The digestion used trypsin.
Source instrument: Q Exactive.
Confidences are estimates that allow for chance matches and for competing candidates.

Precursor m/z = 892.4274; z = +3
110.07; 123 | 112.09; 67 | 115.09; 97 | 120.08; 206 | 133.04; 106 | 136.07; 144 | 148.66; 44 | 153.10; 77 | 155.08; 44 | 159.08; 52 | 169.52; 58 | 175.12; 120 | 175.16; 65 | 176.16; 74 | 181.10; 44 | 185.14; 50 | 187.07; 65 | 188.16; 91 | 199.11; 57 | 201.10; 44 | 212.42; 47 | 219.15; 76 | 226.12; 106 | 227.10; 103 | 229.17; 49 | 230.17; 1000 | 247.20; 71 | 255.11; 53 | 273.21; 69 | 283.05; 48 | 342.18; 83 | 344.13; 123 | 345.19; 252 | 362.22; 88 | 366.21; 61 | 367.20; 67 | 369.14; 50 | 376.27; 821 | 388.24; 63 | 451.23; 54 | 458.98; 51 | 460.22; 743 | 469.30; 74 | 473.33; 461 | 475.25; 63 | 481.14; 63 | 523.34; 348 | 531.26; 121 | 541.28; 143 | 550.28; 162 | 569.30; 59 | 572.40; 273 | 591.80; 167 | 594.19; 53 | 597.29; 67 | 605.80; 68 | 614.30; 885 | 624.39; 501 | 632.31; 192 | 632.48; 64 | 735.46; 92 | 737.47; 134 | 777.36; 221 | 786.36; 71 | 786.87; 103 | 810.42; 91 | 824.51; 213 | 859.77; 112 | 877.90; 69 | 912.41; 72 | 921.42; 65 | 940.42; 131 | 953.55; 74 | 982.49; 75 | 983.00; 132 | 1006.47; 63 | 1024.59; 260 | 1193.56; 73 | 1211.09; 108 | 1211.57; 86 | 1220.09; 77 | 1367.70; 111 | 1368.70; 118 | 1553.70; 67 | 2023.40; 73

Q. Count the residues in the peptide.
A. Its length is 19 residues.

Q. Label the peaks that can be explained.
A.
376.27	y1
523.34	y2
624.39	y3
737.47	y4
824.51	y5
953.55	y6
1024.59	y7
1367.70	y10
982.49	y15 2+
345.19	b1
460.22	b2
531.26	b3
614.30	b4-H3PO4
810.42	b6-H3PO4
541.28	b8-H3PO4 2+
605.80	b9-H3PO4 2+
1553.70	b12-H3PO4
777.36	b12-H3PO4 2+
859.77	precursor-H3PO4 3+
159.08	internal DA-CO
187.07	internal DA
199.11	internal EP-CO
227.10	internal EP
344.13	internal PMD
112.09	R-NH3 immonium
120.08	F immonium
230.17	intact tag
983.00	y15 2+ 13C
1368.70	y10 13C

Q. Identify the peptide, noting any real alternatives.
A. [+229.1629]-DDAT[+79.9663]PVRDEPMDAESITFK[+229.1629] (99%)

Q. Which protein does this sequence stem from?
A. E3 ubiquitin-protein ligase RBBP6 (RBBP6, Q7Z6E9), residues 981 to 999.

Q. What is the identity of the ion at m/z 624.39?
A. m/z 624.39 is y3: the last 3 residues (TFK), charge 1+.

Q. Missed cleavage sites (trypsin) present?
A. Number missed: 1, directly after R7.

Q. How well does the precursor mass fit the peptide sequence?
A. With a calculated m/z of 892.4274, the error comes to 0.0 ppm.